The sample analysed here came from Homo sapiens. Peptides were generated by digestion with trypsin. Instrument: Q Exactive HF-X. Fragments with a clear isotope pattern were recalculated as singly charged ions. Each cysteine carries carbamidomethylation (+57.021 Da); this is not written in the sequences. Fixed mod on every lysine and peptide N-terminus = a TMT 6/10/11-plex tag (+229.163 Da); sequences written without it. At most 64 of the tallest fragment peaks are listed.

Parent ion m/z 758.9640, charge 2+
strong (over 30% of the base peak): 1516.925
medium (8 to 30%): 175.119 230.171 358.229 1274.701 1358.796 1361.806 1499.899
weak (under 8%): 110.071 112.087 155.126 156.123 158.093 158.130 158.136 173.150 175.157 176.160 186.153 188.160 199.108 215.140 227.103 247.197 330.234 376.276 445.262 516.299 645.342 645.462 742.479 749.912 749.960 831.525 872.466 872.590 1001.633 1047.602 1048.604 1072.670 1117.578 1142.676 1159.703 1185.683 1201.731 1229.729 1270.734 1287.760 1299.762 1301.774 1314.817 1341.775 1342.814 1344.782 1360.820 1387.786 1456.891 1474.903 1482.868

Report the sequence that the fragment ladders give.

The precursor ion (m/z 758.9640, charge 2+) has a neutral mass of 1515.913 Da.

The y ladder begins at 19.018 (water plus a proton) and is read from the C-terminus:
y1 175.119: +156.101 = R
y3 645.462: +470.343 = perhaps K(+229.16) + L/I (order unknown)
y5 872.590: +227.128 = perhaps A + R, or L/I + N, or Q + V (order unknown)
y6 1001.633: +129.043 = E
y7 1072.670: +71.037 = A
y8 1159.703: +87.033 = S
Step from the final y ion to the whole peptide (MH+): 357.22 = Q with the terminal +229.16

b-ion series, N-terminus onward, starting at 1.007 (a proton):
b1 358.229: +357.222 = Q with the terminal +229.16
b2 445.262: +87.033 = S
b3 516.299: +71.037 = A
b4 645.342: +129.043 = E
b6 872.466: +227.124 = perhaps A + R, or L/I + N, or Q + V (order unknown)
b7 1229.729: +357.263 = K(+229.16)
b8 1342.814: +113.085 = L/I
End of the b ladder to MH+ - H2O: 156.10 = R

Result: QSAE<227.124>KLR, incomplete where a mass is shown. L is written for L/I.

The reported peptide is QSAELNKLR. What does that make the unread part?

LN weighs 227.127, for the gap of 227.124.
The peptide's calculated mass is 1515.914 Da.

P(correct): 0.99
Fragment matches: 112.087 [R-NH3 immonium], 158.093 [y1-NH3], 175.119 [y1], 230.171 [intact tag], 330.234 [a1], 358.229 [b1], 445.262 [b2], 516.299 [b3], 645.342 [b4], 645.462 [y3], 742.479 [y4-NH3], 749.960 [prec-H2O++], 872.466 [b6], 872.590 [y5], 1001.633 [y6], 1072.670 [y7], 1142.676 [y8-NH3], 1159.703 [y8], 1201.731 [a7], 1229.729 [b7], 1314.817 [a8], 1342.814 [b8], 1516.925 [prec]